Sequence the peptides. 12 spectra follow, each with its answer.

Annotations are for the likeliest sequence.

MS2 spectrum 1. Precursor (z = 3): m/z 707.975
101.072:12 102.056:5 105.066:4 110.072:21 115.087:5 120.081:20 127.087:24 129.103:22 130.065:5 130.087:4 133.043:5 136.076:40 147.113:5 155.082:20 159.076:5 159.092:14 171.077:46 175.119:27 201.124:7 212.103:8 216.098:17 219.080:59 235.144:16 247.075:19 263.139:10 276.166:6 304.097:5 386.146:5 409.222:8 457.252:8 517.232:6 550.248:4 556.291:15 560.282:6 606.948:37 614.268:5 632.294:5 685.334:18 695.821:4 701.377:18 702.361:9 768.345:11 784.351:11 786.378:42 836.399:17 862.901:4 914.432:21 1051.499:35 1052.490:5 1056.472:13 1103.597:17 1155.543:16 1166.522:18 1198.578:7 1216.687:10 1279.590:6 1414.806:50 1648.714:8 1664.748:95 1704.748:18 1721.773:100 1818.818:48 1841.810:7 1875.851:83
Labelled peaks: 175.119 -> y1 +R, 409.222 -> y3 +SF, 556.291 -> y4 +F, 685.334 -> y5 +E, 786.378 -> y6 +T, 914.432 -> y7 +Q, 1051.499 -> y8 +H, 1166.522 -> y9 +D, 1279.590 -> y10 +I, 784.351 -> y12 2+ +C[Carbamidomethyl]Q, 1664.748 -> y13 +P, 1721.773 -> y14 +G, 1818.818 -> y15 +P, 606.948 -> y15 3+, 1875.851 -> y16 +G, 247.075 -> b2 +DM, 304.097 -> b3 +G, 695.821 -> y11-NH3 2+, 1704.748 -> y14-NH3, 219.080 -> a2, 127.087 -> int. GP-CO, 155.082 -> int. GP, 212.103 -> int. GPG, 101.072 -> imm. Q, 102.056 -> imm. E, 110.072 -> imm. H, 120.081 -> imm. F, 133.043 -> imm. C(cam)
Peptide matches:
  DMGPGPC[Carbamidomethyl]QIDHQTEFSFR - 0.99
Theoretical neutral mass: 2120.9044 Da; Intensity explained: 64%; Backbone bonds with an ion: 14 of 17; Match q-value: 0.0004; Observed mass: 2120.903 Da; Residues the ladder does not order: D1-M2, C7-Q8, S16-F17

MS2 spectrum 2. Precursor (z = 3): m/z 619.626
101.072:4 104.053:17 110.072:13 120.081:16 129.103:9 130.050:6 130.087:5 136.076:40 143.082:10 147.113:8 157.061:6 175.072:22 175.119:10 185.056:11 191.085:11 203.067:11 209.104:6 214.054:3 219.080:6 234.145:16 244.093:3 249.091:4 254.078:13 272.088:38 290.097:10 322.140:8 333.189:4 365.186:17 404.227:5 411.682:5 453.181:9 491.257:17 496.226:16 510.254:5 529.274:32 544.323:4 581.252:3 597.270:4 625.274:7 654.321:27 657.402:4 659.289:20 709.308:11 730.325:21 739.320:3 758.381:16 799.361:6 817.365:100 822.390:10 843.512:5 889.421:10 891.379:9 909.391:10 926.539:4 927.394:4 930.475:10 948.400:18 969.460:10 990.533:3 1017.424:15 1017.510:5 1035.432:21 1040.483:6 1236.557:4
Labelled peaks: 175.119 -> y1 +R, 333.189 -> y3 +GT, 404.227 -> y4 +A, 491.257 -> y5 +S, 654.321 -> y6 +Y, 930.475 -> y8 +LY, 1017.510 -> y9 +S, 209.104 -> b2 +HA, 510.254 -> b5 +IGM, 625.274 -> b6 +D, 739.320 -> b7 +N, 927.394 -> b9 +TS, 1040.483 -> b10 +L, 411.682 -> b8-H2O 2+, 909.391 -> b9-H2O, 322.140 -> int. YSA, 104.053 -> imm. M, 110.072 -> imm. H, 136.076 -> imm. Y
Peptide matches:
  HAIGMDNTSLYYSAGTR - 0.99
Theoretical neutral mass: 1855.8523 Da; Intensity explained: 26%; Backbone bonds with an ion: 12 of 16; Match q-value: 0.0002; Observed mass: 1855.856 Da; Residues the ladder does not order: H1-A2, I3-M5, G15-T16

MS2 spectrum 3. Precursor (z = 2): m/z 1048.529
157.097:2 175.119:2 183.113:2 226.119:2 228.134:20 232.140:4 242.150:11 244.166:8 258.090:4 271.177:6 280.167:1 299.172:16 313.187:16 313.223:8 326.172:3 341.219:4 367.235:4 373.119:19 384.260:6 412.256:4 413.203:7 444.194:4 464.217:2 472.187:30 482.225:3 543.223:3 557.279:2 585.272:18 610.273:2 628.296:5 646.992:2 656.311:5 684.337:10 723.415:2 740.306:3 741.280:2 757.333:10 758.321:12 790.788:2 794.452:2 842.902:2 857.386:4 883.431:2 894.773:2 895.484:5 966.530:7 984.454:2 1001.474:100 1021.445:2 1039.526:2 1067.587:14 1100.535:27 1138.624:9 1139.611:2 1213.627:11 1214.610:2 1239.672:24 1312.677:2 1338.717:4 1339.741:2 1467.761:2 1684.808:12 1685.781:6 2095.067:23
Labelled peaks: 244.166 -> y2 +PK, 1001.474 -> y10, 1100.535 -> y11 +V, 1213.627 -> y12 +I, 1684.808 -> y16, 842.902 -> y16 2+, 157.097 -> b2 +VG, 228.134 -> b3 +A, 341.219 -> b4 +I, 412.256 -> b5 +A, 883.431 -> b9, 984.454 -> y10-NH3, 313.223 -> a4, 384.260 -> a5, 1039.526 -> precursor-H2O 2+, 226.119 -> int. PAG, 242.150 -> int. GAI, 313.187 -> int. GAIA, 373.119 -> int. PC[Carbamidomethyl]D, 472.187 -> int. PC[Carbamidomethyl]DV, 585.272 -> int. PC[Carbamidomethyl]DVI, 684.337 -> int. PC[Carbamidomethyl]DVIV
Peptide matches:
  VGAIAPC[Carbamidomethyl]DVIVPAGNTGMEPK - 0.90
Theoretical neutral mass: 2095.0442 Da; Intensity explained: 59%; Backbone bonds with an ion: 8 of 20; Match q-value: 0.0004; Observed mass: 2095.043 Da; Residues the ladder does not order: V1-G2, P6-V9, P12-E19, P20-K21

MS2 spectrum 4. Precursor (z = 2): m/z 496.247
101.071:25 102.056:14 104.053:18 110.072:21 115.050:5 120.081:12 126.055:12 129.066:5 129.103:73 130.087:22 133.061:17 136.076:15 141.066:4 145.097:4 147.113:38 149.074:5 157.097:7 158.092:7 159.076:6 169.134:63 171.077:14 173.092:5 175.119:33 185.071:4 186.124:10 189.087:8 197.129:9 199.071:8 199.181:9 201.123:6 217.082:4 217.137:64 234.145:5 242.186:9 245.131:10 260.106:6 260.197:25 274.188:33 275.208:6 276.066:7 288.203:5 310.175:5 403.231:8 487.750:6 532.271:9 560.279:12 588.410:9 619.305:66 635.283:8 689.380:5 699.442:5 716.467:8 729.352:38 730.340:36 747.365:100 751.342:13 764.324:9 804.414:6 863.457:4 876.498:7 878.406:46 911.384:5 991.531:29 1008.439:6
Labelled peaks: 175.119 -> y1 +R, 274.188 -> y2 +V, 403.231 -> y3 +E, 532.271 -> y4 +E, 619.305 -> y5 +S, 747.365 -> y6 +Q, 878.406 -> y7 +M, 245.131 -> b2 +IM, 158.092 -> y1-NH3, 729.352 -> y6-H2O, 730.340 -> y6-NH3, 217.137 -> a2, 189.087 -> int. SE-CO, 199.071 -> int. SE-H2O, 217.082 -> int. SE, 260.106 -> int. MQ, 101.071 -> imm. Q, 102.056 -> imm. E, 104.053 -> imm. M
Peptide matches:
  IMQSEEVR - 0.99
Theoretical neutral mass: 990.4804 Da; Intensity explained: 49%; Backbone bonds with an ion: 7 of 7; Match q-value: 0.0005; Observed mass: 990.479 Da; Residues the ladder does not order: none

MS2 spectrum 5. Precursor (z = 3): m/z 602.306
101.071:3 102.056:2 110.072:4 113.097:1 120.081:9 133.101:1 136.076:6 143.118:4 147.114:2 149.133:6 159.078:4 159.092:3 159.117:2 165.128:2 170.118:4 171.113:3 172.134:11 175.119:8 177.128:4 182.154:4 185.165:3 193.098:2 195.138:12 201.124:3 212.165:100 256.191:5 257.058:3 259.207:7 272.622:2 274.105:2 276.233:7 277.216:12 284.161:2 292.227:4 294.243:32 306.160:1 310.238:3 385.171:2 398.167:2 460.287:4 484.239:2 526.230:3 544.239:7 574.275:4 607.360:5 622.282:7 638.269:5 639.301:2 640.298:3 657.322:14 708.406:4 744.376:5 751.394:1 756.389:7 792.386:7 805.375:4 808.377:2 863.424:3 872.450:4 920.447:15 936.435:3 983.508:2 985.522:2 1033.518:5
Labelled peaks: 175.119 -> y1 +R, 306.160 -> y2 +M, 638.269 -> y5 +NM[Oxidation]A, 808.377 -> y7 +GI, 936.435 -> y9 +GA, 159.078 -> b2 +TG, 274.105 -> b3 +D, 544.239 -> b6 +AAQ, 657.322 -> b7 +I, 756.389 -> b8 +V, 574.275 -> y5-CH4SO, 985.522 -> y10-CH4SO, 398.167 -> b5-H2O, 526.230 -> b6-H2O, 639.301 -> b7-H2O, 640.298 -> b7-NH3, 101.071 -> imm. Q
Peptide matches:
  TGDAAQIVIGAGINM[Oxidation]AMR - 0.90
  TGDAAQIVIGAGINMAM[Oxidation]R - 0.05
Same sequence; the site is what is uncertain.
Theoretical neutral mass: 1803.8971 Da; Intensity explained: 18%; Backbone bonds with an ion: 10 of 17; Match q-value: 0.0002; Observed mass: 1803.896 Da; Residues the ladder does not order: T1-G2, A4-Q6, G10-A11, G12-I13, N14-A16

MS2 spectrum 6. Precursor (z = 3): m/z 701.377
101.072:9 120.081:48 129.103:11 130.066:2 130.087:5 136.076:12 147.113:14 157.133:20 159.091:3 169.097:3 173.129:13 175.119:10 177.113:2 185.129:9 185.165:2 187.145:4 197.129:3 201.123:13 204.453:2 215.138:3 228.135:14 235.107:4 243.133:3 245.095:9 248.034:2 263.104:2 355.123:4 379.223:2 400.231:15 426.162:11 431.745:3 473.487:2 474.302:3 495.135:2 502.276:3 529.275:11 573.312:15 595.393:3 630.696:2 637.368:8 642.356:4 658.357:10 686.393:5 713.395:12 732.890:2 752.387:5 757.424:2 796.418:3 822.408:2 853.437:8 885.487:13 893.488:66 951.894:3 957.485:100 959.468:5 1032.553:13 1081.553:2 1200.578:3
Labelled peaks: 175.119 -> y1 +R, 400.231 -> y4 +GPA, 529.275 -> y5 +E, 642.356 -> y6 +L, 713.395 -> y7 +A, 957.485 -> y9 +PM[Oxidation], 658.357 -> b6, 757.424 -> b7 +V, 379.223 -> b7 2+, 885.487 -> b8 +Q, 1032.553 -> b9 +F, 893.488 -> y9-CH4SO, 157.133 -> int. AI-CO, 169.097 -> int. PA, 185.129 -> int. AI, 215.138 -> int. LE-CO, 228.135 -> int. VQ, 243.133 -> int. LE, 245.095 -> int. PM[Oxidation], 101.072 -> imm. Q, 120.081 -> imm. F
Peptide matches:
  DKVMAIVQFLPM[Oxidation]ALEGPAR - 0.99
Theoretical neutral mass: 2101.1064 Da; Intensity explained: 66%; Backbone bonds with an ion: 10 of 18; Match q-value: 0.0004; Observed mass: 2101.109 Da; Residues the ladder does not order: D1-I6, P11-M12, G16-A18

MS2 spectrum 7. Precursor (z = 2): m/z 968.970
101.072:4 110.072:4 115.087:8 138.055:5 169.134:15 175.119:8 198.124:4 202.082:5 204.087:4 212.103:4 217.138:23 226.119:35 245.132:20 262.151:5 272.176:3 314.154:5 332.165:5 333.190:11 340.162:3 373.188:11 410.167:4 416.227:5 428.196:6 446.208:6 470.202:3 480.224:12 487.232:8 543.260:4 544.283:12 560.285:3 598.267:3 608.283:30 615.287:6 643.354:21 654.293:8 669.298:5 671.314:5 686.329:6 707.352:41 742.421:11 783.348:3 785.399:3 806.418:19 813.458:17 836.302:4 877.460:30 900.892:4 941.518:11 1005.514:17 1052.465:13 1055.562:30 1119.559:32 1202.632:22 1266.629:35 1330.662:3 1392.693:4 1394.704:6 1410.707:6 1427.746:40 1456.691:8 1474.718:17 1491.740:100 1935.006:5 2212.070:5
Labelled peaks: 175.119 -> y1 +R, 262.151 -> y2 +S, 333.190 -> y3 +A, 480.224 -> y4 +M[Oxidation], 608.283 -> y5 +Q, 707.352 -> y6 +V, 806.418 -> y7 +V, 877.460 -> y8 +A, 1005.514 -> y9 +Q, 1119.559 -> y10 +N, 560.285 -> y10 2+, 1266.629 -> y11 +F, 1491.740 -> y13 +PQ, 245.132 -> b2 +LM, 332.165 -> b3 +S, 446.208 -> b4 +N, 543.260 -> b5 +P, 671.314 -> b6 +Q, 416.227 -> y4-CH4SO, 544.283 -> y5-CH4SO, 643.354 -> y6-CH4SO, 742.421 -> y7-CH4SO, 813.458 -> y8-CH4SO, 941.518 -> y9-CH4SO, 1055.562 -> y10-CH4SO, 1202.632 -> y11-CH4SO, 1427.746 -> y13-CH4SO, 1474.718 -> y13-NH3, 314.154 -> b3-H2O, 428.196 -> b4-H2O, 654.293 -> b6-NH3, 217.138 -> a2, 198.124 -> int. PQ-CO, 202.082 -> int. SN, 212.103 -> int. NP, 226.119 -> int. PQ, 340.162 -> int. NPQ, 373.188 -> int. PQF, 487.232 -> int. NPQF, 615.287 -> int. PQFNQ, 686.329 -> int. PQFNQA, 101.072 -> imm. Q
Peptide matches:
  LMSNPQFNQAVVQM[Oxidation]ASR - 0.99
Theoretical neutral mass: 1935.9295 Da; Intensity explained: 85%; Backbone bonds with an ion: 15 of 16; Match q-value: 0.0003; Observed mass: 1935.925 Da; Residues the ladder does not order: L1-M2

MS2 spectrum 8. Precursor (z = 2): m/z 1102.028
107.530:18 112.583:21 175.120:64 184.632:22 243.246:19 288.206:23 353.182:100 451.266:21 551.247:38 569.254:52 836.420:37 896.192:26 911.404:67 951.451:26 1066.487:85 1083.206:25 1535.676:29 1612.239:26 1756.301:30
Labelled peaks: 175.120 -> y1 +R, 288.206 -> y2 +I, 451.266 -> y3 +Y, 836.420 -> y6 +QEQ, 951.451 -> y7 +D, 1066.487 -> y8 +D, 353.182 -> b3 +[Gln->pyro-Glu]-QLQ, 569.254 -> b5 +TD, 911.404 -> b8 +VNE, 551.247 -> b5-H2O
Peptide matches:
  [Gln->pyro-Glu]-QLQTDVNELLDDQEQYIR - 0.99
Theoretical neutral mass: 2202.0441 Da; Intensity explained: 70%; Backbone bonds with an ion: 9 of 17; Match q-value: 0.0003; Observed mass: 2202.041 Da; Residues the ladder does not order: Q1-Q3, T4-D5, V6-E8, Q13-Q15

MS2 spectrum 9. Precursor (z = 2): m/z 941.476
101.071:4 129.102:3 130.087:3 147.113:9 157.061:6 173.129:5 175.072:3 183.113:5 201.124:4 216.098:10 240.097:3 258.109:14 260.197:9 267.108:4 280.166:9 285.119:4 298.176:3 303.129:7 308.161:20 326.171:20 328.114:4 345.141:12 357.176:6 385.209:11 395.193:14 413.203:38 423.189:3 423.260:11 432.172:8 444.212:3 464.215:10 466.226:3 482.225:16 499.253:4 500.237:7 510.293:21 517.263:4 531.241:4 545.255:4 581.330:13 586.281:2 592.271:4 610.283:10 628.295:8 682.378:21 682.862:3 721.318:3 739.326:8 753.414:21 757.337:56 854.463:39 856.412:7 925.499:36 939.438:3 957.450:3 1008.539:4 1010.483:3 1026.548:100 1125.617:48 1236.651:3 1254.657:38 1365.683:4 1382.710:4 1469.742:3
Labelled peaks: 147.113 -> y1 +K, 260.197 -> y2 +L, 423.260 -> y3 +Y, 510.293 -> y4 +S, 581.330 -> y5 +A, 682.378 -> y6 +T, 753.414 -> y7 +A, 854.463 -> y8 +T, 925.499 -> y9 +A, 1026.548 -> y10 +T, 1125.617 -> y11 +V, 1254.657 -> y12 +E, 1382.710 -> y13 +Q, 1469.742 -> y14 +S, 326.171 -> b3 +[Gln->pyro-Glu]-QTL, 413.203 -> b4 +S, 500.237 -> b5 +S, 628.295 -> b6 +Q, 757.337 -> b7 +E, 856.412 -> b8 +V, 957.450 -> b9 +T, 129.102 -> y1-H2O, 130.087 -> y1-NH3, 1008.539 -> y10-H2O, 1236.651 -> y12-H2O, 1365.683 -> y13-NH3, 682.862 -> y13-H2O 2+, 308.161 -> b3-H2O, 395.193 -> b4-H2O, 482.225 -> b5-H2O, 610.283 -> b6-H2O, 739.326 -> b7-H2O, 939.438 -> b9-H2O, 1010.483 -> b10-H2O, 298.176 -> a3, 385.209 -> a4, 157.061 -> int. SS-H2O, 173.129 -> int. LS-CO, 175.072 -> int. SS, 183.113 -> int. LS-H2O, 201.124 -> int. LS, 216.098 -> int. SQ, 240.097 -> int. QE-H2O, 258.109 -> int. QE, 285.119 -> int. SSQ-H2O, 303.129 -> int. SSQ, 345.141 -> int. SQE, 357.176 -> int. QEV, 423.189 -> int. TASY, 432.172 -> int. SSQE, 444.212 -> int. SQEV, 101.071 -> imm. Q
Peptide matches:
  [Gln->pyro-Glu]-QTLSSQEVTATATASYLK - 0.99
Theoretical neutral mass: 1880.9367 Da; Intensity explained: 93%; Backbone bonds with an ion: 15 of 17; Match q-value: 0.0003; Observed mass: 1880.937 Da; Residues the ladder does not order: Q1-L3

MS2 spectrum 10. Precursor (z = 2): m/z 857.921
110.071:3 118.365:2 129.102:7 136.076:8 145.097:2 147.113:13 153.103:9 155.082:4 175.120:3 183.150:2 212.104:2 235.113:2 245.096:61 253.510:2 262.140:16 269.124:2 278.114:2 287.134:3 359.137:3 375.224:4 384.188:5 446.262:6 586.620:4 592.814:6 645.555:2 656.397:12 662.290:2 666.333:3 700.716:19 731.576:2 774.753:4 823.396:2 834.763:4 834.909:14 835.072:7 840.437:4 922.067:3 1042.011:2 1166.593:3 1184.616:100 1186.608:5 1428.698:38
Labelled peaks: 147.113 -> y1 +K, 262.140 -> y2 +D, 375.224 -> y3 +I, 446.262 -> y4 +A, 656.397 -> y6 +PI, 1184.616 -> y11, 592.814 -> y11 2+, 666.333 -> y12 2+ +M[Oxidation], 1428.698 -> y13 +P, 287.134 -> b3 +ATN, 384.188 -> b4 +P, 129.102 -> y1-H2O, 155.082 -> b2-H2O, 269.124 -> b3-H2O, 145.097 -> a2, 212.104 -> int. NP, 245.096 -> int. PM[Oxidation], 359.137 -> int. NPM[Oxidation]
Peptide matches:
  ATNPM[Oxidation]PDTTNPIAIDK - 0.99
Theoretical neutral mass: 1713.8244 Da; Intensity explained: 72%; Backbone bonds with an ion: 8 of 15; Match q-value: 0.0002; Observed mass: 1713.827 Da; Residues the ladder does not order: A1-N3, P6-N10, P11-I12

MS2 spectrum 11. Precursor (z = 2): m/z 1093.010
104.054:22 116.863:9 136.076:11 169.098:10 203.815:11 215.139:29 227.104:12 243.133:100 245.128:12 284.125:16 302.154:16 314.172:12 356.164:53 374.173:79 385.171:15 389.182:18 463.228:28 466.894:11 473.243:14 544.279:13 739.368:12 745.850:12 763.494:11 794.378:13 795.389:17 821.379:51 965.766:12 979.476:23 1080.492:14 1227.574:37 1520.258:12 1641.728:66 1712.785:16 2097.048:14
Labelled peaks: 463.228 -> y4, 794.378 -> y7 +SML, 979.476 -> y9 +GQ, 1227.574 -> y11 +FT, 1641.728 -> y15, 821.379 -> y15 2+, 1712.785 -> y16 +A, 243.133 -> b2 +EL, 374.173 -> b3 +M, 473.243 -> b4 +V, 544.279 -> b5 +A, 356.164 -> b3-H2O, 215.139 -> a2, 169.098 -> int. AP, 227.104 -> int. PE, 284.125 -> int. PEG, 302.154 -> int. MVA, 104.054 -> imm. M
Peptide matches:
  ELMVAPEGMFTGQSMLC[Carbamidomethyl]GVK - 0.90
Theoretical neutral mass: 2184.0087 Da; Intensity explained: 75%; Backbone bonds with an ion: 8 of 19; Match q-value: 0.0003; Observed mass: 2184.005 Da; Residues the ladder does not order: E1-L2, P6-M9, F10-T11, G12-Q13, S14-L16, C17-K20

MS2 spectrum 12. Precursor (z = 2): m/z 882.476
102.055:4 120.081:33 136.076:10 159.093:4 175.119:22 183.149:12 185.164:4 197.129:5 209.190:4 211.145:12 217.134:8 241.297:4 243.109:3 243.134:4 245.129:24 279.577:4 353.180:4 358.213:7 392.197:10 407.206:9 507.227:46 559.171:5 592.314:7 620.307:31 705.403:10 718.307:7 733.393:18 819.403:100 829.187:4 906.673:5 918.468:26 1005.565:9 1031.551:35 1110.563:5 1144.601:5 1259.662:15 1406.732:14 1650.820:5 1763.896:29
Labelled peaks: 175.119 -> y1 +R, 407.206 -> y3 +TM, 819.403 -> y7, 918.468 -> y8 +V, 1031.551 -> y9 +L, 1259.662 -> y11 +DI, 1406.732 -> y12 +F, 211.145 -> b2 +IP, 358.213 -> b3 +F, 620.307 -> b5 +FD, 733.393 -> b6 +I, 183.149 -> a2, 592.314 -> a5, 197.129 -> int. VP, 217.134 -> int. PF-CO, 245.129 -> int. PF, 392.197 -> int. PFF, 507.227 -> int. PFFD, 120.081 -> imm. F
Peptide matches:
  IPFFDILVPTVDTMR - 0.99
Theoretical neutral mass: 1762.9328 Da; Intensity explained: 77%; Backbone bonds with an ion: 9 of 14; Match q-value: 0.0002; Observed mass: 1762.937 Da; Residues the ladder does not order: I1-P2, P9-D12, T13-M14

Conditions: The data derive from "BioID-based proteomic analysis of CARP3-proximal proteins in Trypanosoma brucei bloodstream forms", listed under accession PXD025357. The sample derives from Trypanosoma brucei. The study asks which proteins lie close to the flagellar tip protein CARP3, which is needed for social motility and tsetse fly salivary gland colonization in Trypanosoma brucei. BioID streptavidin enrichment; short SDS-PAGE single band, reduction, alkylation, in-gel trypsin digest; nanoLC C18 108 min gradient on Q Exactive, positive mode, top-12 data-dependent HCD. The proteins had been digested by trypsin. Spectra from Q Exactive. Charge deconvolution was applied to those fragments whose charge was readable.